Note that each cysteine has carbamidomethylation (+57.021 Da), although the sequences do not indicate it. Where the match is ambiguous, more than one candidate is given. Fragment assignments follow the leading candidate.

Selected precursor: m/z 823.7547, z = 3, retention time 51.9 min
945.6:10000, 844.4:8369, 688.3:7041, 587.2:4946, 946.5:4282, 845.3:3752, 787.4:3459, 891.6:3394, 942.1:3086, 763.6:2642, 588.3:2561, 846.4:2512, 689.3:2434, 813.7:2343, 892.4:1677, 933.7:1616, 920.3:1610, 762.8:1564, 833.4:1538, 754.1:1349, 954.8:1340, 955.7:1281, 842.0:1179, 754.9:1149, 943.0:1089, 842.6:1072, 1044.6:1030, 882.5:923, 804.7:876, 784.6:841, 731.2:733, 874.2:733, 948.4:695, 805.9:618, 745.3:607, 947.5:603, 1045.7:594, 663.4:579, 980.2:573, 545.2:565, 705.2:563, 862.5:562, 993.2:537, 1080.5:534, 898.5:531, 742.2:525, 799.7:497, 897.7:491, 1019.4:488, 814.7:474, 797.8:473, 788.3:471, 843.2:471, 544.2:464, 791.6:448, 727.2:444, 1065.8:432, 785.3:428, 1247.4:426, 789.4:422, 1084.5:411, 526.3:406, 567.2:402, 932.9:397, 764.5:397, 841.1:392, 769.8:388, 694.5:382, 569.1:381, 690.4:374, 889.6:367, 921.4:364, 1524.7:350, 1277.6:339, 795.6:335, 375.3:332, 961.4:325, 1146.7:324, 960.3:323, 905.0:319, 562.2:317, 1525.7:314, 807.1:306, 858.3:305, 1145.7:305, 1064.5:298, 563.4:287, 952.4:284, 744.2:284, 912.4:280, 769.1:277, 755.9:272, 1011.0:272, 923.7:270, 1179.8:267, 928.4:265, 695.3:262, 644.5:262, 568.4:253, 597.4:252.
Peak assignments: 375.3 y3 +SLR, 587.2 y5 +PD, 688.3 y6 +T, 787.4 y7 +V, 844.4 y8 +G, 945.6 y9 +T, 1044.6 y10 +V, 1145.7 y11 +T, 694.5 y13²⁺ +EL, 954.8 y18²⁺, 562.2 b5, 912.4 b8 +PPR, 1524.7 b14, 762.8 b14²⁺, 813.7 b15²⁺ +T, 842.0 b16²⁺ +G, 891.6 b17²⁺ +V, 942.1 b18²⁺ +T, 928.4 y9-NH3, 1064.5 b10-H2O, 754.1 b14-H2O²⁺, 882.5 b17-H2O²⁺, 804.7 b15-H2O²⁺ or b15-NH3²⁺, 588.3 y5 iso1, 689.3 y6 iso1, 788.3 y7 iso1, 845.3 y8 iso1, 946.5 y9 iso1, 1045.7 y10 iso1, 1525.7 b14 iso1
Call: EESSEPPRLGELTVTGVTPDSLR
Probability correct: 0.99
Calculated mass: 2468.2395 Da | Precursor mass error: +1.1 ppm | Observed mass: 2468.242 Da

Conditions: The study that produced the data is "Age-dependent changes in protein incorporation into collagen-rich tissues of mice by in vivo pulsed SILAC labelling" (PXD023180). The sample was prepared from Mus musculus. Sample conditions: treatment: pulsed SILAC heavy lysine diet. The proteins had been digested by trypsin. Fragmented using CID. MS2 resolution: low (0.5 m/z tolerance).